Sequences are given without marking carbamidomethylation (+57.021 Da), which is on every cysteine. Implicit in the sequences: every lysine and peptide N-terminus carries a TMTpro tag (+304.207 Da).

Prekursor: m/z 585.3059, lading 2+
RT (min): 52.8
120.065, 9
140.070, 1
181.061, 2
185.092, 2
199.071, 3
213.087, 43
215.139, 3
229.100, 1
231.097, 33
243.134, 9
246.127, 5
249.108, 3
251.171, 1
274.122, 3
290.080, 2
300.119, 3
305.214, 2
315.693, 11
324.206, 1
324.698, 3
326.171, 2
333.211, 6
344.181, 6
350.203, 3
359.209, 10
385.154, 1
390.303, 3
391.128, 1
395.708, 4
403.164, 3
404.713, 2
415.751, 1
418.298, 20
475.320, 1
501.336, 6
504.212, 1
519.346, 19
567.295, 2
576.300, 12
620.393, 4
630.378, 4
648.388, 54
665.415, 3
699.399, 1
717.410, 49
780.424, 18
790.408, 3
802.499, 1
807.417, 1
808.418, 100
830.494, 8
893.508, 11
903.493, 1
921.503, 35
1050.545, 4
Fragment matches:
808.418,b4
648.388,b3
921.503,b5
231.097,y2-H2O
418.298,b1
519.346,b2
780.424,a4
576.300,precursor-H2O^2+
893.508,a5
243.134,internal-LE
120.065,y1
344.181,y3-H2O
501.336,b2-H2O
246.127,internal-CL-CO
1050.545,b6
620.393,a3
630.378,b3-H2O
790.408,b4-H2O
249.108,y2
274.122,internal-CL
390.303,a1
215.139,internal-LE-CO
403.164,internal-ECL
290.080,internal-EC
305.214,whole tag
504.212,y4-H2O
903.493,b5-H2O
391.128,internal-TEC
385.154,internal-ECL-H2O
Interpretation: LTECLET
Certainty: 99%
Elemental formula: C43[13C]7H85N9[15N]2O18S
Monoisotopic mass: 1168.5970 Da
Bond coverage: 6 of 6
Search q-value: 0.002
Protein's organism: Mus musculus
Precursor neutral mass: 1168.597 Da
Order taken from the database: none

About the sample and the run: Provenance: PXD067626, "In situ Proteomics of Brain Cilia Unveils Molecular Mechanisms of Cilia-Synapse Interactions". The biological material was derived from Mus musculus. Digestion: trypsin. Fragmented by HCD.